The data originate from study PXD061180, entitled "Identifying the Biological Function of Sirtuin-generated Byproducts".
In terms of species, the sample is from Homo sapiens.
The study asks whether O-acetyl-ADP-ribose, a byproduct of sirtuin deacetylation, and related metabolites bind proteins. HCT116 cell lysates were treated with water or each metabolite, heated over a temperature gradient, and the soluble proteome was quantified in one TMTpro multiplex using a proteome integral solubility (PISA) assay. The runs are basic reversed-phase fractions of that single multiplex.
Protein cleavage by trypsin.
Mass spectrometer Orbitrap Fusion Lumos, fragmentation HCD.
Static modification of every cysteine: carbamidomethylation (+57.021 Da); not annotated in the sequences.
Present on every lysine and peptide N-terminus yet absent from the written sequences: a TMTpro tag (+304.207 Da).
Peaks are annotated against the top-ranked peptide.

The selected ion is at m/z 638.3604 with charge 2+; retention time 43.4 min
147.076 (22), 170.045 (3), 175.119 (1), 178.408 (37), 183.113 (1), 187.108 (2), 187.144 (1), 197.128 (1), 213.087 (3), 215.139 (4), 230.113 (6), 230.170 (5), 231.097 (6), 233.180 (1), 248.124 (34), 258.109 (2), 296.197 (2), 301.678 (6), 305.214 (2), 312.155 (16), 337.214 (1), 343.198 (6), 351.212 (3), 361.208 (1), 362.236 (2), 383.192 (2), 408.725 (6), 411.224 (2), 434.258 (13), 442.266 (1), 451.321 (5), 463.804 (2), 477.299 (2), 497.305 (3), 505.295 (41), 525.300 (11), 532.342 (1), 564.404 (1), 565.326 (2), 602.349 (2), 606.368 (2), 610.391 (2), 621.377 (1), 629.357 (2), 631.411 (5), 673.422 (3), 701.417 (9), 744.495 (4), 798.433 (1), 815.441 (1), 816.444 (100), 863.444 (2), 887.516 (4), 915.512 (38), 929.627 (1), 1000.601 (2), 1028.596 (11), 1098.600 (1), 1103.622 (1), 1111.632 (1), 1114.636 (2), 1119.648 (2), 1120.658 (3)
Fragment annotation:
147.08  y1
187.14  internal LT-CO
197.13  internal PV
215.14  internal LT
230.11  y2-H2O
231.10  y2-NH3
248.12  y2
305.21  whole tag
312.16  internal PVD
343.20  y3-H2O
361.21  y3
383.19  internal APVD
411.22  internal PVDV
434.26  b1
442.27  y4-H2O
477.30  a2
505.30  b2
602.35  b3
629.36  parent-H2O(2+)
673.42  a4
701.42  b4
798.43  b5-H2O
816.44  b5
887.52  a6
915.51  b6
1000.60  a7
1028.60  b7
1111.63  b8-H2O
Top candidate: EAPVDVLTQ - firm, 99%
Bond coverage: 8 of 8
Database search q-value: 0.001
Protein match: Voltage-gated monoatomic cation channel TMEM109 (TMEM109, Q9BVC6)
Organism: Homo sapiens
Observed mass: 1274.706 Da
Termini: one end was not made by the enzyme